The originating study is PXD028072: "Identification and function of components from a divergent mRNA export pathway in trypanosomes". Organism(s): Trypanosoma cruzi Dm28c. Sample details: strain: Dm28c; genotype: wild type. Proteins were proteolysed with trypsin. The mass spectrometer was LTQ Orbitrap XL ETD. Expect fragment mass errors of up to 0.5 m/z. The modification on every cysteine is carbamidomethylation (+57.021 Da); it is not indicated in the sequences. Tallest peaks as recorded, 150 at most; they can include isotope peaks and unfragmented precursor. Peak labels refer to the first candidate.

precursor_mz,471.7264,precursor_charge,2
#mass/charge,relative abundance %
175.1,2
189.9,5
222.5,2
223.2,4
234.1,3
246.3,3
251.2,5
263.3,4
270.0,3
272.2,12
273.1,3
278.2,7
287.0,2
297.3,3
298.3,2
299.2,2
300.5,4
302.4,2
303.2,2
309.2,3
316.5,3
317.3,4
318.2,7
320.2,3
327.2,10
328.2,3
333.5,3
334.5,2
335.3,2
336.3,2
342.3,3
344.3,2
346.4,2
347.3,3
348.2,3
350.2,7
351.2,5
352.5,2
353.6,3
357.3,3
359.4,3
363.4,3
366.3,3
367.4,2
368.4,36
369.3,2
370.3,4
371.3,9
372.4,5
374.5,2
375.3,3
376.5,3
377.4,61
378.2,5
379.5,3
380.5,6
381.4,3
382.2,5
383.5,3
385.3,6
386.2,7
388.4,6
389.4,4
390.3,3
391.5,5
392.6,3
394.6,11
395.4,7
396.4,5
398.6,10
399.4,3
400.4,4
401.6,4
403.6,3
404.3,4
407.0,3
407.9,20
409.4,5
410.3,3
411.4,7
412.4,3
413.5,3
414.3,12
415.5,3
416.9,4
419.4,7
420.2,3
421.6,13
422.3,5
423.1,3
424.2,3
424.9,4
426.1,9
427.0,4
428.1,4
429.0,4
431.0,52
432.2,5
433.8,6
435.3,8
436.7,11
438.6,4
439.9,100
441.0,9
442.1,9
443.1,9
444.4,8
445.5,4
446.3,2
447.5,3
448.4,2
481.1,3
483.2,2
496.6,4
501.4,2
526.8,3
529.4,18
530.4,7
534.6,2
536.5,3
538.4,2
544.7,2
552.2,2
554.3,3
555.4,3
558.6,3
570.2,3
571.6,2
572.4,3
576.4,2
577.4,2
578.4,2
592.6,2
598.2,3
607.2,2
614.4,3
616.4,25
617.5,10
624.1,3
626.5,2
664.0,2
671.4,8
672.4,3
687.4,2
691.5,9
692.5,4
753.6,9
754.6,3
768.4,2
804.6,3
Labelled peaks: 272.2 -> y2+ +PR, 371.3 -> y3+ +V, 529.4 -> y5+ +SA, 616.4 -> y6+ +S, 753.6 -> y7+ +H, 377.4 -> y7++, 327.2 -> b2+ +[+42.0106]-M[+15.9949]H, 414.3 -> b3+ +S, 671.4 -> b6+ +SAV, 768.4 -> b7+ +P, 368.4 -> y7-H2O++, 554.3 -> b5-H2O+, 299.2 -> a2+, 386.2 -> a3+, 530.4 -> y5+ M+1, 617.5 -> y6+ M+1, 672.4 -> b6+ M+1, 754.6 -> y7+ M+1
Peptide call: [+42.0106]-M[+15.9949]HSSAVPR [0.99]
Modifications: acetylation on the N-terminus and oxidation on M1 | Chemical formula: C38H63N13O13S | Calculated monoisotopic mass: 941.4389 Da | Mass error: -0.7 ppm | Cleavages seen: 6 of 7 | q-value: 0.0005 | Neutral mass: 941.438 Da | Order not shown by the fragments: S4-A5